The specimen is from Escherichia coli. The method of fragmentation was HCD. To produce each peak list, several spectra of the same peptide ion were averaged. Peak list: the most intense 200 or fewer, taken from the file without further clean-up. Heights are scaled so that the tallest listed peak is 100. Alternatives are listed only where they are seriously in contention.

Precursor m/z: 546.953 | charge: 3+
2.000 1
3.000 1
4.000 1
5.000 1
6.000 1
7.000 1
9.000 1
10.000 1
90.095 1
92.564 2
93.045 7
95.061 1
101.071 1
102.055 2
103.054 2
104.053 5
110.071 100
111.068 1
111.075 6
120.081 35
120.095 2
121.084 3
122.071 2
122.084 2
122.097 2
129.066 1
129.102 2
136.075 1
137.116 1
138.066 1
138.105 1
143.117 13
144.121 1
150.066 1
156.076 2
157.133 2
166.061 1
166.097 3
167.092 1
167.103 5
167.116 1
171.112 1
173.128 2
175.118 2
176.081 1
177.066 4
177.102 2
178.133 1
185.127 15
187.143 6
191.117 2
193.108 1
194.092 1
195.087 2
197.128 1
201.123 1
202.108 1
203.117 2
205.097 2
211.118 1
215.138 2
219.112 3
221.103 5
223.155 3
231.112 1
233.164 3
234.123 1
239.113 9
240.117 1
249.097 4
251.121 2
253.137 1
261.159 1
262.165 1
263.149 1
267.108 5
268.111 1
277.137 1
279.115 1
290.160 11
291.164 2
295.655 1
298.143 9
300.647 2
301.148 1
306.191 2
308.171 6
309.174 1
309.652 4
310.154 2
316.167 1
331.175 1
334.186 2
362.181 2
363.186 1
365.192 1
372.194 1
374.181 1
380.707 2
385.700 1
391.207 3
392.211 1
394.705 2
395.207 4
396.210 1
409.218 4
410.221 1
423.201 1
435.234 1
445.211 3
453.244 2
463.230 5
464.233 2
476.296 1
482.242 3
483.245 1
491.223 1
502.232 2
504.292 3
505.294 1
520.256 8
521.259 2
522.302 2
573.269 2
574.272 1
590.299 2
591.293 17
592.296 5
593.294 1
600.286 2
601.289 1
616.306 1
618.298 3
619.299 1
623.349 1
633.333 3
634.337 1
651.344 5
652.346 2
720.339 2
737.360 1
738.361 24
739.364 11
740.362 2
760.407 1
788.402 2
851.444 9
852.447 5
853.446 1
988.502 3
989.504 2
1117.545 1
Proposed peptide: GIHTLEHLFAGFMR[Label:13C(6)15N(4)]
Estimated confidence: firm
Alternative assignments: none in contention
Monoisotopic mass: 1637.8376 Da | Protein's organism: Escherichia coli
Peak assignments: immonium H at 110.071; immonium F at 120.081; y6 at 738.361; y5 at 591.293; y1 at 185.127; a2 at 143.117; b3-H2O at 290.160; y6 iso1 at 739.364; y7 at 851.444; internal-HT at 239.113; y4 at 520.256; b3 at 308.171; internal-TL-CO at 187.143; immonium H iso1 at 111.075; internal-EH at 267.108; y3 at 463.230; internal-HT-H2O at 221.103; immonium M at 104.053; y5 iso1 at 592.296; y7 iso1 at 852.447; b6 at 651.344; internal-EH-H2O at 249.097; b4 at 409.218; internal-FA at 219.112; b6-H2O at 633.333; internal-LF-CO at 233.164; b5-H2O at 504.292; b4-H2O at 391.207; immonium F iso1 at 121.084; y8 at 988.502; internal-TL at 215.138; internal-FA-CO at 191.117; y6 iso2 at 740.362; b6 iso1 at 652.346; internal-FM-CO at 251.121; b7²⁺ at 394.705; internal-GF-CO at 177.102; y4 iso1 at 521.259; b3-H2O iso1 at 291.164; b5 at 522.302; y8 iso1 at 989.504; immonium E at 102.055; internal-GF at 205.097; y3 iso1 at 464.233; b7 at 788.402; internal-AG-CO at 101.071; y2 at 316.167; y7 iso2 at 853.446; b6-H2O iso1 at 634.337; internal-LF at 261.159; y9 at 1117.545; internal-FAGF at 423.201; internal-AG at 129.066; internal-HT-CO at 211.118; a6 at 623.349; a2 iso1 at 144.121; y5 iso2 at 593.294; internal-TL-H2O at 197.128; b2 at 171.112; a7 at 760.407; internal-FM at 279.115; b3 iso1 at 309.174; b5-H2O iso1 at 505.294; b4 iso1 at 410.221; internal-HT iso1 at 240.117; b7-H2O²⁺ at 385.700; b4-H2O iso1 at 392.211; y1-H2O at 167.116; internal-EH iso1 at 268.111